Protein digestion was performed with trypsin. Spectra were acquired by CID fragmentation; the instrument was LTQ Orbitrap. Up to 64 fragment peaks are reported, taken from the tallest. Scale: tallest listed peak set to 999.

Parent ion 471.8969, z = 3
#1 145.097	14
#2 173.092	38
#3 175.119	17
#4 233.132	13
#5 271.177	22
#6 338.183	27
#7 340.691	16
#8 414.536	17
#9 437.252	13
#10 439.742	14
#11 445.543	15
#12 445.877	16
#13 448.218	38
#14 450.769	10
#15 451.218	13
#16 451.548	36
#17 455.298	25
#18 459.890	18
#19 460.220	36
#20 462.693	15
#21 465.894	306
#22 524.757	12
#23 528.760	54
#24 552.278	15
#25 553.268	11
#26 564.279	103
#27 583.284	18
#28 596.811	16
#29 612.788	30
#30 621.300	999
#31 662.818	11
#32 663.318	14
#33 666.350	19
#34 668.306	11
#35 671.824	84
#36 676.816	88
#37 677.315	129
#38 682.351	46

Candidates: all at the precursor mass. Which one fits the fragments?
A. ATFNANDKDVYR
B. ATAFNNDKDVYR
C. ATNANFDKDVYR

(C)
Matched b and y fragment ions: 8 for A, 8 for B and 10 for C.

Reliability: 0.99
Matched peaks: 145.097: a2 | 173.092: b2 | 175.119: y1 | 338.183: y2 | 340.691: y5++ | 414.536: y10+++ | 437.252: y3 | 448.218: y11+++ | 465.894: p-H2O+++ | 528.760: y8++ | 552.278: y4 | 564.279: y9++ | 612.788: y10-NH3++ | 621.300: y10++ | 662.818: y11-H2O++ | 663.318: y11-H2O++ M+1 | 671.824: y11++